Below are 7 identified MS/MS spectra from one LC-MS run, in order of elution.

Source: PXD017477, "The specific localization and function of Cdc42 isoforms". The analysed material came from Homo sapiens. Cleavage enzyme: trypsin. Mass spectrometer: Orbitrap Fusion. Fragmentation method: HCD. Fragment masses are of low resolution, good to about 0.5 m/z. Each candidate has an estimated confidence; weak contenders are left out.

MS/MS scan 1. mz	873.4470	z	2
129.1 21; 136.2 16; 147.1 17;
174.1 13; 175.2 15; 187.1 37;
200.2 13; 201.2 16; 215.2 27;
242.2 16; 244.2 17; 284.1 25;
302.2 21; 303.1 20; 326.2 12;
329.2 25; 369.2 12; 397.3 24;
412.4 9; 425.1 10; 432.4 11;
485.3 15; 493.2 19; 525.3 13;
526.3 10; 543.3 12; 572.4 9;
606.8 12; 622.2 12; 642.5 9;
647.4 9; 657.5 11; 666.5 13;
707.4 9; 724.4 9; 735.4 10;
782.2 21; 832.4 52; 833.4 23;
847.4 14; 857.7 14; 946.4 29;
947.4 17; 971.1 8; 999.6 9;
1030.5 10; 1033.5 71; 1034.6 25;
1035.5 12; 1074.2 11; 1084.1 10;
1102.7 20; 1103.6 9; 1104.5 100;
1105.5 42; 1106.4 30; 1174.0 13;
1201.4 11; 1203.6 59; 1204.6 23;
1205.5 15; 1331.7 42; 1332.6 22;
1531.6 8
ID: TLSLQVASNPIECSQR (confidence 0.90)
Protein match: Nuclear factor of activated T-cells, cytoplasmic 1 (NFATC1, O95644)
Residues: 575-590
Observed mass: 1744.879 Da
Fragment annotation: 175.2 [y1], 493.2 [y4], 622.2 [y5], 735.4 [y6], 832.4 [y7], 946.4 [y8], 1033.5 [y9], 1104.5 [y10], 1203.6 [y11], 1331.7 [y12], 666.5 [y12²⁺], 1531.6 [y14], 215.2 [b2], 302.2 [b3], 543.3 [b5], 642.5 [b6], 284.1 [b3-H2O], 397.3 [b4-H2O], 525.3 [b5-H2O], 187.1 [a2], 833.4 [y7 13C], 947.4 [y8 13C], 1034.6 [y9 13C], 1105.5 [y10 13C], 1204.6 [y11 13C], 1332.6 [y12 13C]

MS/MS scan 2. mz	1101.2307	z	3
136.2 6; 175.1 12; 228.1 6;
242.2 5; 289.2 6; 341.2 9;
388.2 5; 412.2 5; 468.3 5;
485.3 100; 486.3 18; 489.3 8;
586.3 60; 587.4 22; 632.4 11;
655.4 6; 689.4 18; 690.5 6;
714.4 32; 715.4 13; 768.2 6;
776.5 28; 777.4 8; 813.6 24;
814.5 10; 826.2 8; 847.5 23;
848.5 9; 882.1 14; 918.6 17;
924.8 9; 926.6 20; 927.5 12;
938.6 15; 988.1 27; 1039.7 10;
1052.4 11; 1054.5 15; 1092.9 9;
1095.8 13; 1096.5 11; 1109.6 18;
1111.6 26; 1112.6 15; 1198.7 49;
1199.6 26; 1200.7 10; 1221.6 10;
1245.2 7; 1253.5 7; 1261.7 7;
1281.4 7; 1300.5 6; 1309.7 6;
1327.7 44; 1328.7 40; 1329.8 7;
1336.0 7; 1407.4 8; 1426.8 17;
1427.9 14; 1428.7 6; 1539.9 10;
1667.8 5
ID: GAPGAAGSWGRPVGPLARRGCCSAPGTPEVPLTR (confidence 0.90)
Protein match: D-2-hydroxyglutarate dehydrogenase, mitochondrial (D2HGDH, Q8N465)
Residues: 16-49
Observed mass: 3300.670 Da
Fragment annotation: 175.1 [y1], 714.4 [y6], 1327.7 [y13], 1221.6 [b14], 988.1 [b21²⁺], 1039.7 [b22²⁺], 468.3 [y4-H2O], 1309.7 [y13-H2O], 1300.5 [b15-H2O], 1109.6 [b24-H2O²⁺], 715.4 [y6 13C], 1328.7 [y13 13C]

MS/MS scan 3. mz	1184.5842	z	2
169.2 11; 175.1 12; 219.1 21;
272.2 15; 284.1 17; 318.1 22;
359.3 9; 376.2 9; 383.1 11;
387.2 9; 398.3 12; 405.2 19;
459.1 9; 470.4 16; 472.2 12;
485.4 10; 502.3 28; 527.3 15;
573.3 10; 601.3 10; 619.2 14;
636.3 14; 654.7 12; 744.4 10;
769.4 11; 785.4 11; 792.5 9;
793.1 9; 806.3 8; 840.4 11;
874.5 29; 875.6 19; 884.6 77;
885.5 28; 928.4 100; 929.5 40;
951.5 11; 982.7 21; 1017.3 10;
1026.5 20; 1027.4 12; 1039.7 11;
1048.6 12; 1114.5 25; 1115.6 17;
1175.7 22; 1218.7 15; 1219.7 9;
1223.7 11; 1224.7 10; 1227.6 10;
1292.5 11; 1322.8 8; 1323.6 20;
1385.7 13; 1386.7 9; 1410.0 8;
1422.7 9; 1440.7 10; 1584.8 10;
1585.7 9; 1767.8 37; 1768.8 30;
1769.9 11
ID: SMVSPVPSPTGTISVPNSCPASPR (confidence 0.90)
Protein match: Forkhead box protein K1 (FOXK1, P85037)
Residues: 236-259
Observed mass: 2367.154 Da
Fragment annotation: 175.1 [y1], 272.2 [y2], 359.3 [y3], 527.3 [y5], 928.4 [y9], 1114.5 [y11], 1227.6 [y12], 1385.7 [y14], 792.5 [y16²⁺], 1767.8 [y18], 884.6 [y18²⁺], 982.7 [y20²⁺], 219.1 [b2], 318.1 [b3], 405.2 [b4], 502.3 [b5], 601.3 [b6], 785.4 [b8], 1440.7 [b15], 387.2 [b4-H2O], 1323.6 [b14-H2O], 1422.7 [b15-H2O], 573.3 [a6], 1175.7 [prec-H2O²⁺], 929.5 [y9 13C], 1115.6 [y11 13C], 1386.7 [y14 13C], 1768.8 [y18 13C]

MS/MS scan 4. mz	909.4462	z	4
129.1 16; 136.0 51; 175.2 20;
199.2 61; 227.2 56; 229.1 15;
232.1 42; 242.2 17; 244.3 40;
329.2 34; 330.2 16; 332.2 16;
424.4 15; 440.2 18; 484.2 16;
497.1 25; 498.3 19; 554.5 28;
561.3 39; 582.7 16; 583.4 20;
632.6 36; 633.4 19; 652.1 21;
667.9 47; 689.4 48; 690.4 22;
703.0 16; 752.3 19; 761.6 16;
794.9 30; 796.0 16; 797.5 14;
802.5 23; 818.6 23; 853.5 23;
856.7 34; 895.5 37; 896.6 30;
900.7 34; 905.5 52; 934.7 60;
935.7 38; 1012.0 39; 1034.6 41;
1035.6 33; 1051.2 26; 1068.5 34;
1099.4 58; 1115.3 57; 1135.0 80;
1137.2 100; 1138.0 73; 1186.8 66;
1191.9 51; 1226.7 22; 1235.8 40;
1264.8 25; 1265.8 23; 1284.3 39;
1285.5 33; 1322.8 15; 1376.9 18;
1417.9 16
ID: LLLFDRHPDGVASVSFRDPEEADYCIQTLDGR (confidence 0.90)
Protein match: 17S U2 SnRNP complex component HTATSF1 (HTATSF1, O43719)
Residues: 304-335
Observed mass: 3633.756 Da
Fragment annotation: 175.2 [y1], 232.1 [y2], 561.3 [y5], 689.4 [y6], 802.5 [y7], 905.5 [y8], 1068.5 [y9], 1186.8 [y21²⁺], 1235.8 [y22²⁺], 1264.8 [y23²⁺], 1012.0 [y27³⁺], 1099.4 [y29³⁺], 1137.2 [y30³⁺], 227.2 [b2], 895.5 [b7], 497.1 [b8²⁺], 554.5 [b9²⁺], 582.7 [b10²⁺], 632.6 [b11²⁺], 667.9 [b12²⁺], 1226.7 [b22²⁺], 1284.3 [b23²⁺], 856.7 [b23³⁺], 199.2 [a2], 136.0 [immonium Y], 690.4 [y6 13C]

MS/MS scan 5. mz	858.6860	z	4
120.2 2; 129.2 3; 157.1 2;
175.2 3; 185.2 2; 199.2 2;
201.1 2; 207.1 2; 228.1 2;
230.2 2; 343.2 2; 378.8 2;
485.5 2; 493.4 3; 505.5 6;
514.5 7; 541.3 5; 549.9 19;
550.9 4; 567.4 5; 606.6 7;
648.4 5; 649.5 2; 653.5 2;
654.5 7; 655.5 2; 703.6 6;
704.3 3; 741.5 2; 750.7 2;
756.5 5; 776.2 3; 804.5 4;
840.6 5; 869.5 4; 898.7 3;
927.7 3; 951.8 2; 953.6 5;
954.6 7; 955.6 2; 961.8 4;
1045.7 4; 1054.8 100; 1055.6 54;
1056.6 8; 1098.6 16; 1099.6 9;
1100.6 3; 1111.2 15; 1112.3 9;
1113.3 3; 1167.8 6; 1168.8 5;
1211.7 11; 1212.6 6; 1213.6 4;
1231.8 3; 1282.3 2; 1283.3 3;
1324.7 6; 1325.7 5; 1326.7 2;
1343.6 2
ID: NIRENEITGALLPCLDESRFENLGVSSLGER (confidence 0.90)
Protein match: Deoxynucleoside triphosphate triphosphohydrolase SAMHD1 (SAMHD1, Q9Y3Z3)
Residues: 67-97
Observed mass: 3430.715 Da
Fragment annotation: 175.2 [y1], 648.4 [y6], 804.5 [y8], 840.6 [y15²⁺], 954.6 [y17²⁺], 1054.8 [y19²⁺], 1111.2 [y20²⁺], 1167.8 [y21²⁺], 1231.8 [y23²⁺], 1282.3 [y24²⁺], 228.1 [b2], 756.5 [b6], 869.5 [b7], 1098.6 [b10], 549.9 [b10²⁺], 1211.7 [b11], 1324.7 [b12], 343.2 [y3-H2O], 120.2 [immonium F], 649.5 [y6 13C], 1099.6 [b10 13C], 1212.6 [b11 13C], 1325.7 [b12 13C]

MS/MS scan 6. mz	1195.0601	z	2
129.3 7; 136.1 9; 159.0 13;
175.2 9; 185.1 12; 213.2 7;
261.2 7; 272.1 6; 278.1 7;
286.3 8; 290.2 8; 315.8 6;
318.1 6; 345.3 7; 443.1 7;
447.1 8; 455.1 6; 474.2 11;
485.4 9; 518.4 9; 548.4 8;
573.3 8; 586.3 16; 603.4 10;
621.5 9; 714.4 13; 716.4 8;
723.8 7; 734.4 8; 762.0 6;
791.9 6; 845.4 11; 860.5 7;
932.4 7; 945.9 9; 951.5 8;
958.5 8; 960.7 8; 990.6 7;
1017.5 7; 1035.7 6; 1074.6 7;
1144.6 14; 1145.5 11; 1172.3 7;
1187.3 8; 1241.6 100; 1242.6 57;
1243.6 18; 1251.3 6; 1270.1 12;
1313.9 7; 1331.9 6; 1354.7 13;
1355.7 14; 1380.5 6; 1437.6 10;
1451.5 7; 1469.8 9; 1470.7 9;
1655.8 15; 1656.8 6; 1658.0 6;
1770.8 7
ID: WMEACLGEDLPPTTELEEGLR (confidence 0.90)
Protein match: Ras GTPase-activating-like protein IQGAP1 (IQGAP1, P46940)
Residues: 53-73
Observed mass: 2388.106 Da
Fragment annotation: 175.2 [y1], 345.3 [y3], 474.2 [y4], 603.4 [y5], 845.4 [y7], 1144.6 [y10], 573.3 [y10²⁺], 1241.6 [y11], 1354.7 [y12], 1469.8 [y13], 1655.8 [y15], 318.1 [b2], 447.1 [b3], 518.4 [b4], 734.4 [b6], 1035.7 [b9], 586.3 [y5-NH3], 1017.5 [b9-H2O], 290.2 [a2], 621.5 [y11²⁺ or b5], 1145.5 [y10 13C], 1242.6 [y11 13C], 1470.7 [y13 13C], 1656.8 [y15 13C]

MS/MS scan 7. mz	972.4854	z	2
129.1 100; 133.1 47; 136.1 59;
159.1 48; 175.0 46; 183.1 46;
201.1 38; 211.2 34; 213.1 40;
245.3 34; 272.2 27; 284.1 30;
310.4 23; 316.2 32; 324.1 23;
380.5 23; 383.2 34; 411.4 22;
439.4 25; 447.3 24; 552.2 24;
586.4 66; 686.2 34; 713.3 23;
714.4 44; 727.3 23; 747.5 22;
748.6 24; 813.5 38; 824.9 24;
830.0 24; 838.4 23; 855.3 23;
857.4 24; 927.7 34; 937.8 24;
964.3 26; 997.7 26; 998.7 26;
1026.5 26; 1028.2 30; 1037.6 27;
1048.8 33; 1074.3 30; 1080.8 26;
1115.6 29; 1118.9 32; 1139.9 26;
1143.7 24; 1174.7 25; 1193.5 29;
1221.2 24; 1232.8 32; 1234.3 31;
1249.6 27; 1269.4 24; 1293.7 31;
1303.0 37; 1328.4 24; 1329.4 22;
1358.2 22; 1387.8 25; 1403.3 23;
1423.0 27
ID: QDAEAAKRFILDM[+15.9949]YTR (confidence 0.90)
Monoisotopic mass: 1942.9571 Da
Intensity explained: 14%
Protein match: Guanine nucleotide-binding protein subunit alpha-15 (GNA15, P30679)
Residues: 303-318
Observed mass: 1942.956 Da
Fragment annotation: 175.0 [y1], 439.4 [y3], 927.7 [y7], 714.4 [b7], 586.4 [y4 or b6], 136.1 [immonium Y]